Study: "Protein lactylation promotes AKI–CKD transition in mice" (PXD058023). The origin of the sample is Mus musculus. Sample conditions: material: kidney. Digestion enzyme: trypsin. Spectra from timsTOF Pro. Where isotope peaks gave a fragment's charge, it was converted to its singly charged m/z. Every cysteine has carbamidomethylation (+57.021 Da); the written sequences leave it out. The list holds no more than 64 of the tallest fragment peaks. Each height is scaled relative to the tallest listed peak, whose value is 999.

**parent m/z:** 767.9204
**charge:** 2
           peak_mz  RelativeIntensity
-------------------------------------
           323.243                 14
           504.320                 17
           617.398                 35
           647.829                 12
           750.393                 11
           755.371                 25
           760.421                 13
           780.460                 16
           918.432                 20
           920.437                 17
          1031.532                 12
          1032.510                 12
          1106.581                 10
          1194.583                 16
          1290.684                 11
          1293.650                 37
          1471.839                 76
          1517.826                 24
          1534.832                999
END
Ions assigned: 323.243 is b3-H2O, 504.320 is b4, 617.398 is b5, 755.371 is y6, 780.460 is b6, 918.432 is y7, 1031.532 is y8, 1194.583 is y9, 1293.650 is y10, 1534.832 is prec
Peptide call: KLVYLYLM[+15.9949]NYAK
Est. probability: 90%
Modified residues: oxidation on M8
Chemical formula: C74H115N15O18S
Monoisotopic mass: 1533.8265 Da
Precursor error: -0.2 ppm
Explained intensity: 87%
Bond coverage: 5 of 11
Precursor neutral mass: 1533.826 Da